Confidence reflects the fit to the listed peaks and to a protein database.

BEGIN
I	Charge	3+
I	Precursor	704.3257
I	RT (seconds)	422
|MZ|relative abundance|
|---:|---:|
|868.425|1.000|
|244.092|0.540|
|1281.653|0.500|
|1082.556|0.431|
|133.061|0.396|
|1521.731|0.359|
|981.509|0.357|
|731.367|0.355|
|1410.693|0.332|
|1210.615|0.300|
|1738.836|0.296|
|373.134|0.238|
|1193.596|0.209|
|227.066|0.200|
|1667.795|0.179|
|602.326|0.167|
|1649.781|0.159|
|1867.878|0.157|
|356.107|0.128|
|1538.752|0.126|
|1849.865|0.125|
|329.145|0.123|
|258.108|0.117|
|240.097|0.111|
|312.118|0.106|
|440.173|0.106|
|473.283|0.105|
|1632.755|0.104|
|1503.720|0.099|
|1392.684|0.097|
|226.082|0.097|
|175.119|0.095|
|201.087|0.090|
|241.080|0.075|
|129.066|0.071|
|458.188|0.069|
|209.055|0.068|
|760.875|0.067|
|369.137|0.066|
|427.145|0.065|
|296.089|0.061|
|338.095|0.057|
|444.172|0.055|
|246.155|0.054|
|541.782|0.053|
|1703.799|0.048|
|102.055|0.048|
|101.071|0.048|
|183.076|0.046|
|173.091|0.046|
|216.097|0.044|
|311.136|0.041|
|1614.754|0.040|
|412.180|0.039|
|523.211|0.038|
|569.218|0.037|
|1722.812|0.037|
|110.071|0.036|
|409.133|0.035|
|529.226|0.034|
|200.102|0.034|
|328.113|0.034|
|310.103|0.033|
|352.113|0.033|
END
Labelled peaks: 175.119 y1 +R | 246.155 y2 +A | 473.283 y4 +NI | 602.326 y5 +E | 731.367 y6 +E | 868.425 y7 +H | 981.509 y8 +I | 1082.556 y9 +T | 541.782 y9++ | 1210.615 y10 +Q | 1281.653 y11 +A | 1410.693 y12 +E | 1538.752 y13 +Q | 1667.795 y14 +E | 1738.836 y15 +A | 1867.878 y16 +E | 244.092 b2 +DQ | 373.134 b3 +E | 444.172 b4 +A | 1193.596 y10-NH3 | 1392.684 y12-H2O | 1521.731 y13-NH3 | 760.875 y13-H2O++ | 1649.781 y14-H2O | 1849.865 y16-H2O | 226.082 b2-H2O | 227.066 b2-NH3 | 356.107 b3-NH3 | 427.145 b4-NH3 | 216.097 a2 | 173.091 internal EA-CO | 183.076 internal EA-H2O | 200.102 internal AQ | 201.087 internal EA | 240.097 internal QE-H2O | 258.108 internal QE | 311.136 internal QEA-H2O | 329.145 internal QEA | 458.188 internal QEAE | 101.071 immonium Q | 102.055 immonium E | 110.071 immonium H
Best candidate: DQEAEQEAQTIHEENIAR
Est. probability: 0.99
Next best: none found
Chemical formula: C85H135N27O36
Monoisotopic mass: 2109.9563 Da
Backbone bonds with an ion: 15 of 17
Neutral mass: 2109.955 Da
Order not shown by the fragments: D1-Q2, N15-I16

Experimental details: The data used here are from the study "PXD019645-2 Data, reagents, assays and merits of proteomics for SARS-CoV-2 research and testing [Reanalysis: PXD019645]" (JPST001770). Proteolytic enzyme: trypsin. The instrument was Orbitrap Fusion Lumos.